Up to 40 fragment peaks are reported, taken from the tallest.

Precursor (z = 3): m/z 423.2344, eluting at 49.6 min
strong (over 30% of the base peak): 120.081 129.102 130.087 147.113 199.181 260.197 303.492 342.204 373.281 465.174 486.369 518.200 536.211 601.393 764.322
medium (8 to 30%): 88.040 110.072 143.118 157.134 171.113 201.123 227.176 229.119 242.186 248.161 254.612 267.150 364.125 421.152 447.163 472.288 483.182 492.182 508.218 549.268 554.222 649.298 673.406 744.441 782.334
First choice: EDHTALDLIIK (very strong)
Mods: none
Cleavages seen: 7 of 10
From protein: Glucose-6-phosphate 1-dehydrogenase (G6pd, P12646)
Protein positions: 6-16
Organism: Drosophila melanogaster
Order not fixed by the main ion series: E1-T4
Marked peaks: [(536.21, "b5-18"), (147.11, "y1"), (260.20, "y2"), (601.39, "y5"), (465.17, "b4-18"), (764.32, "b7-18"), (129.10, "y1-18"), (373.28, "y3"), (199.18, "internal-LI-28"), (486.37, "y4"), (130.09, "y1-17"), (342.20, "internal-LDL"), (229.12, "internal-LD"), (554.22, "b5"), (227.18, "internal-LI"), (201.12, "internal-LD-28"), (364.13, "b3-18"), (649.30, "b6-18"), (782.33, "b7"), (110.07, "immonium H"), (88.04, "immonium D"), (483.18, "b4"), (242.19, "y2-18")]

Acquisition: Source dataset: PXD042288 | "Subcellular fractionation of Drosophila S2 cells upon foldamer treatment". Taxon: Drosophila melanogaster. Conditions of this sample: material: cultured cells; medium: Schneider's Drosophila medium; time: 48 h. Protease used: trypsin. The mass spectrometer used was Q Exactive HF, with HCD as the fragmentation method.